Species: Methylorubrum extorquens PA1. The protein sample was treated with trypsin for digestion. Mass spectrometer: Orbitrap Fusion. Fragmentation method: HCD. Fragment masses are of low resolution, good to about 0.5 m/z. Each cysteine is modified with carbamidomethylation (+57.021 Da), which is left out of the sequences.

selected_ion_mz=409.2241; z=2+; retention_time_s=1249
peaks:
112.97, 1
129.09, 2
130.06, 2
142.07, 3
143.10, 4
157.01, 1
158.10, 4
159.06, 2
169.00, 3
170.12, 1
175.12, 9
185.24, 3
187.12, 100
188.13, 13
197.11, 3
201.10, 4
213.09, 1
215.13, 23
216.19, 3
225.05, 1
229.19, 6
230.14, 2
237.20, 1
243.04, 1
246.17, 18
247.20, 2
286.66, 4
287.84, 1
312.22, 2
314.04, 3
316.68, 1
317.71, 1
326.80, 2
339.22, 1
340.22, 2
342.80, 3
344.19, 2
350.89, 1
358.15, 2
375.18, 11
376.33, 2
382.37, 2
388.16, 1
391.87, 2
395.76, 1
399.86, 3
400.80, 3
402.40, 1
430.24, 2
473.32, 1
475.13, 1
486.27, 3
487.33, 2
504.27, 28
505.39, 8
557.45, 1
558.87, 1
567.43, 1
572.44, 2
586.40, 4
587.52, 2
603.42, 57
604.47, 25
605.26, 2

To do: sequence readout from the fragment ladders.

Given a precursor m/z of 409.2241 and a charge of 2+, the neutral mass equals 816.434 Da.

Start at 19.018 (water plus a proton) and follow the y series from the C-terminus:
y1 175.12: +156.10 = R
y2 246.17: +71.05 = A
y3 375.18: +129.01 = E
y4 504.27: +129.09 = E
y5 603.42: +99.15 = V
MH+ - last y ion: 214.02 = perhaps D + V, or L/I + T (order unknown)

So far the sequence reads <gap 214.02>VEEAR, with masses in place of the unread parts.

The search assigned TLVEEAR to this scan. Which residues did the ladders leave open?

214.02: TL, 214.132 by calculation
The peptide's calculated mass is 816.434 Da.

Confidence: 98%
Assignments: {"158.10": "y1-NH3", "175.12": "y1", "187.12": "a2", "197.11": "b2-H2O", "215.13": "b2", "229.19": "y2-NH3", "246.17": "y2", "358.15": "y3-NH3", "375.18": "y3", "376.33": "y3+i", "486.27": "y4-H2O", "504.27": "y4", "505.39": "y4+i", "603.42": "y5", "604.47": "y5+i"}